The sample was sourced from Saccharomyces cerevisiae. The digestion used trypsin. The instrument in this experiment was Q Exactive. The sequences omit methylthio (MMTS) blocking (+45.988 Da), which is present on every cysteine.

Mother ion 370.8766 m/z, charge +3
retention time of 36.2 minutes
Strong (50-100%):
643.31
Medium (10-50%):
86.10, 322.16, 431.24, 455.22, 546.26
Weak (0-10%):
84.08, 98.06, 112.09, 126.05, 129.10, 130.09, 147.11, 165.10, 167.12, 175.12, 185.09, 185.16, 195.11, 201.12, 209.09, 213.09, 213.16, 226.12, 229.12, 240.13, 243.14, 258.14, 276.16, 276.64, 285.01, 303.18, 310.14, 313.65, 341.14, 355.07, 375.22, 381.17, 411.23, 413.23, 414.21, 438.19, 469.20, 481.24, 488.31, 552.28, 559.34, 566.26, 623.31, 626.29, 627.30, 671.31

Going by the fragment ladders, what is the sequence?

The precursor sits at m/z 370.8766 with charge 3+, so the neutral mass is 1109.608 Da.

Series: y; read from: C-terminus; start: water plus a proton (19.018):
y1 147.11: +128.09 = K
y2 276.16: +129.05 = E
y3 375.22: +99.06 = V
y4 488.31: +113.09 = L/I
y5 559.34: +71.03 = A
What is left from the last y ion to MH+: 551.28 = a gap, not read here

Reading from the N-terminal end, the b series starts at a proton (1.007):
b2 243.14: +242.13 = possibly E + L/I, or K + N (order not shown)
b4 455.22: +212.08 = possibly D + P (order not shown)
b5 552.28: +97.06 = P
b6 623.31: +71.03 = A

So far the sequence reads {242.13}{212.08}PALVEK, with masses in place of the unread parts. L stands for leucine or isoleucine, which have the same mass.

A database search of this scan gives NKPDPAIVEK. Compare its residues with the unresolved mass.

242.13 = NK (calculated 242.138)
212.08 = PD (calculated 212.080)
The whole peptide comes to 1109.608 Da, against 1109.608 measured.

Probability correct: 0.99
Identified fragments: 84.08 -> Imm-K-NH3, 86.10 -> Imm-L/I, 129.10 -> y1-H2O, 130.09 -> y1-NH3, 147.11 -> y1, 226.12 -> b2-NH3, 243.14 -> b2, 258.14 -> y2-H2O, 276.16 -> y2, 276.64 -> b5++, 310.14 -> internal PDP, 375.22 -> y3, 381.17 -> internal PDPA, 438.19 -> b4-NH3, 455.22 -> b4, 488.31 -> y4, 552.28 -> b5, 559.34 -> y5, 623.31 -> b6